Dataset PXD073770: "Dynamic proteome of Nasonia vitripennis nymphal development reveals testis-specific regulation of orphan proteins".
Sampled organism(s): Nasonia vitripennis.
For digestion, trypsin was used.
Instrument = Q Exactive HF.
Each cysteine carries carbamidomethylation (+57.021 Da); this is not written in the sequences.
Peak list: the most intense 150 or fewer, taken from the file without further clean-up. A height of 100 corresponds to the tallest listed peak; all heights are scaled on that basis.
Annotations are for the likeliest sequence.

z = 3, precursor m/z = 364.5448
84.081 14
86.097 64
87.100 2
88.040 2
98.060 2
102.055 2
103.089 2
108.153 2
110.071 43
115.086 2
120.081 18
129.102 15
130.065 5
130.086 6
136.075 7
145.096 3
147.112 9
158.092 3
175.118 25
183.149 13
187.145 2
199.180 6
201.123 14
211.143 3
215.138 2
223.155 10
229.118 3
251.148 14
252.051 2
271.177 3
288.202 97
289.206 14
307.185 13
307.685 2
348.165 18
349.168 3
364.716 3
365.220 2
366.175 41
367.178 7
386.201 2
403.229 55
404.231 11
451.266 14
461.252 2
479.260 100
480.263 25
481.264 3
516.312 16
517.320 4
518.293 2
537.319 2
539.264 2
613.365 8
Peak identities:
175.118,y1 +R
288.202,y2 +I
403.229,y3 +D
516.312,y4 +I
613.365,y5 +P
307.185,y5++
251.148,b2 +HI
366.175,b3 +D
479.260,b4 +L
158.092,y1-NH3
271.177,y2-NH3
386.201,y3-NH3
348.165,b3-H2O
461.252,b4-H2O
223.155,a2
451.266,a4
183.149,internal-LP-CO
201.123,internal-ID-CO
211.143,internal-LP
229.118,internal-ID
86.097,imm(L/I)
88.040,imm(D)
110.071,imm(H)
87.100,imm(L/I) 13C
289.206,y2 13C
307.685,y5++ 13C
349.168,b3-H2O 13C
367.178,b3 13C
404.231,y3 13C
480.263,b4 13C
481.264,b4 13C2
517.320,y4 13C
Best hit: HIDLPIDIR 99%
Share of listed intensity explained: 85%
Neutral mass: 1090.613 Da
Order not shown by the fragments: H1-I2